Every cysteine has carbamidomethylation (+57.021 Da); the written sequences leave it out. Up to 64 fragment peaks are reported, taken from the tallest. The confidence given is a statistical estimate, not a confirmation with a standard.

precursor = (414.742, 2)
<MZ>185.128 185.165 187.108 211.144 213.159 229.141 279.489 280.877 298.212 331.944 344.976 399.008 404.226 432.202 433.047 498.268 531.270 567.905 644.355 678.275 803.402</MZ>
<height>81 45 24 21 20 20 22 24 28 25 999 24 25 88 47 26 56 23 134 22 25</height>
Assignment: ALLVPCR 98%
Elemental formula: C36H65N11O9S
Calculated monoisotopic mass: 827.4687 Da
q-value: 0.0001
Observed mass: 827.469 Da
Labelled peaks: b2 185.128, b3 298.212, y3 432.202, y4 531.270, y5 644.355

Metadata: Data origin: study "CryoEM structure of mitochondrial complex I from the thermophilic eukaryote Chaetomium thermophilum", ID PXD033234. Organism of origin: Thermochaetoides thermophila. Purified complex I reduced with TCEP, alkylated with IAA, digested on S-Trap, C18 desalted; nanoLC on 50 cm C18 column, 45 min gradient, Orbitrap Fusion Lumos data-dependent HCD. Conditions of this sample: material: purified mitochondrial complex I. Enzymatic digestion was performed using trypsin. For these measurements the instrument was Orbitrap Fusion Lumos and fragmentation was done by HCD.